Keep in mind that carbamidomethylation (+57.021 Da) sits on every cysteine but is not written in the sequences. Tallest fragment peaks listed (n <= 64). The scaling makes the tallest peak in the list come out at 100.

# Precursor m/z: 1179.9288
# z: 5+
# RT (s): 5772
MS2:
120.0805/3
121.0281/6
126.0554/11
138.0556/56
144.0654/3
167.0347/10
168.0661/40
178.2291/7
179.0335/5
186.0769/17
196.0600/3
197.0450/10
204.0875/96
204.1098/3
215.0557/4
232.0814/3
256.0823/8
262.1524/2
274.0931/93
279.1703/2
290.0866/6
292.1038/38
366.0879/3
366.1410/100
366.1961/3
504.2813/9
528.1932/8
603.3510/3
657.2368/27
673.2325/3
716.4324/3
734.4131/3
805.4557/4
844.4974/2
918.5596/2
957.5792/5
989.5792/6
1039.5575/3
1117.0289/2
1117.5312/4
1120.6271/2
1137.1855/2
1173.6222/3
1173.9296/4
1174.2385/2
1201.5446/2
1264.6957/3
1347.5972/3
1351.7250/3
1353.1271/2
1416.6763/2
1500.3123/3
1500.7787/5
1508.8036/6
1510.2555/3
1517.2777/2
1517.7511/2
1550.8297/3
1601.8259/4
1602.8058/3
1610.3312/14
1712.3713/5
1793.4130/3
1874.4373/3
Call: VVHAVEVALATFNAESN(+2876.99)GSYLQLVEISR via the M+2 peak
Reliability: high, 90%
Elemental formula: C243H390N44O123; Calculated monoisotopic mass: 5892.5615 Da; Share of listed intensity explained: 79%; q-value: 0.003; Protein's organism: Bos taurus; Order not fixed by the main ion series: V1-V7, L9-A10, T11-N13, A14-N17, G18-S19, E25-I26, S27-R28
Ions assigned: 120.0805 (Imm-F); 138.0556 (HexNAc fragment oxonium); 144.0654 (HexNAc fragment oxonium); 168.0661 (HexNAc-2H2O oxonium); 186.0769 (HexNAc-H2O oxonium); 204.0875 (HexNAc oxonium); 262.1524 (y2); 274.0931 (NeuAc-H2O oxonium); 290.0866 (NeuGc-H2O oxonium); 292.1038 (NeuAc oxonium); 366.1410 (HexHexNAc oxonium); 504.2813 (y4); 528.1932 (Hex2HexNAc oxonium); 603.3510 (y5); 657.2368 (HexHexNAcNeuAc oxonium); 716.4324 (y6); 734.4131 (b7); 805.4557 (b8); 844.4974 (y7); 957.5792 (y8); 989.5792 (b10); 1120.6271 (y9); 1264.6957 (y11); 1351.7250 (b13); 1508.8036 (Y0^2); 1610.3312 (Y1^2)

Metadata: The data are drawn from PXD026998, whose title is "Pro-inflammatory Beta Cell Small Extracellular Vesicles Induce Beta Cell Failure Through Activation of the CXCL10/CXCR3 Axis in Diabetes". Organism of origin: Mus musculus. The proteins underwent trypsin digestion. Mass spectrometer Orbitrap Fusion Lumos, fragmentation HCD.